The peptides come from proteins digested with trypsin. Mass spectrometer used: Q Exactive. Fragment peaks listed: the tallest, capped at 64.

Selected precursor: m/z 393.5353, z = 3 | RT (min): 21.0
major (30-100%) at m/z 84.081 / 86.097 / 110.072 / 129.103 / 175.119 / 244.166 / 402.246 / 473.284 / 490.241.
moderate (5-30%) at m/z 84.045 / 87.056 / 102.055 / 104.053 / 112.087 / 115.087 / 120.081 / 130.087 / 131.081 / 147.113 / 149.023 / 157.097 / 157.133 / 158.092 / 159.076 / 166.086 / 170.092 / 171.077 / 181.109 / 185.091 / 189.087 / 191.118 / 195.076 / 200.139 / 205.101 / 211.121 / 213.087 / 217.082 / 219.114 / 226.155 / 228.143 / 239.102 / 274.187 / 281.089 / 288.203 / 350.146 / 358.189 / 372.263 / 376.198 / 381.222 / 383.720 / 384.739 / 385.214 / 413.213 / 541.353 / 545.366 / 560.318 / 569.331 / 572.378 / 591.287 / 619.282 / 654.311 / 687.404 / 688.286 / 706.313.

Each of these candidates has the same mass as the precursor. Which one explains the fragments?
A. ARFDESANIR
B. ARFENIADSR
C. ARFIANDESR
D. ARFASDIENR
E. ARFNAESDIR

Pick A, ARFDESANIR. Matched b and y ions stand at 9 for A, 2 for B, 2 for C, 2 for D and 3 for E.

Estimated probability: 99%
Assignments:
84.045,imm(E-H2O)
86.097,imm(L/I)
87.056,imm(N)
102.055,imm(E)
112.087,imm(R-NH3)
120.081,imm(F)
158.092,y1-NH3+
175.119,y1+
211.121,b2-NH3+
228.143,b2+
288.203,y2+
358.189,b3-NH3+
385.214,y3-NH3+
402.246,y3+
473.284,y4+
490.241,b4+
560.318,y5+
591.287,a5+
619.282,b5+
706.313,b6+